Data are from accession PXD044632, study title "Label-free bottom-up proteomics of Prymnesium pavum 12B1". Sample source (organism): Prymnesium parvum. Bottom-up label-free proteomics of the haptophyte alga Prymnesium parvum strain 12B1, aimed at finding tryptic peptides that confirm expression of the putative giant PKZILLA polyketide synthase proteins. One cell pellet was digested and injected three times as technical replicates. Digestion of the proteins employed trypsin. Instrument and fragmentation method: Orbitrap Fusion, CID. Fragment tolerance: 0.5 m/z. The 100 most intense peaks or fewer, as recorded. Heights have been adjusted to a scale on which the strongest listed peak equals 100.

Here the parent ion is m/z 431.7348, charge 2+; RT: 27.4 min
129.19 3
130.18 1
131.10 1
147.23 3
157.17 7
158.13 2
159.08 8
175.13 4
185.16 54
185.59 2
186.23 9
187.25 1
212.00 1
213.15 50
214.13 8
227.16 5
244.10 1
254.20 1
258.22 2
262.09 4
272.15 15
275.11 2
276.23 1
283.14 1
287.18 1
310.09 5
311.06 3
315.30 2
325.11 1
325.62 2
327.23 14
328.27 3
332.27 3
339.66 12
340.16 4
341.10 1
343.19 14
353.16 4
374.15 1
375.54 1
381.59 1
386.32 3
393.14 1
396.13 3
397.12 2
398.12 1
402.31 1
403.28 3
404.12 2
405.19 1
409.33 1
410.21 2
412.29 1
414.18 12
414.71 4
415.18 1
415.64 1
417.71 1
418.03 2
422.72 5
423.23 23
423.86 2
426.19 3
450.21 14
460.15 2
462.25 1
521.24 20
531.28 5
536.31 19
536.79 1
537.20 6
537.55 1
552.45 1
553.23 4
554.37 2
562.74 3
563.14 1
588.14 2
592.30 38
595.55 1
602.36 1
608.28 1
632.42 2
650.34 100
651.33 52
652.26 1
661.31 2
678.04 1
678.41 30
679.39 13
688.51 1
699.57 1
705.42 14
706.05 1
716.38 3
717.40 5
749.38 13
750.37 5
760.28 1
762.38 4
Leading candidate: IVNPEYK - secure
Mods: none; Chemical formula: C40H63N9O12; Monoisotopic mass: 861.4596 Da; Mass error: -5.3 ppm; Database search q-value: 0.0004; Protein: Calnexin (AB1Y20_007633, A0AB34IVY3); Taxon: Prymnesium parvum; Observed mass: 861.455 Da
Annotation: 129.19 [y1-H2O+], 147.23 [y1+], 185.16 [a2+], 213.15 [b2+], 327.23 [b3+], 422.72 [prec-H2O++], 536.31 [y4+], 553.23 [b5+], 554.37 [b5+ 13C], 650.34 [y5+], 651.33 [y5+ 13C], 716.38 [b6+], 749.38 [y6+], 750.37 [y6+ 13C]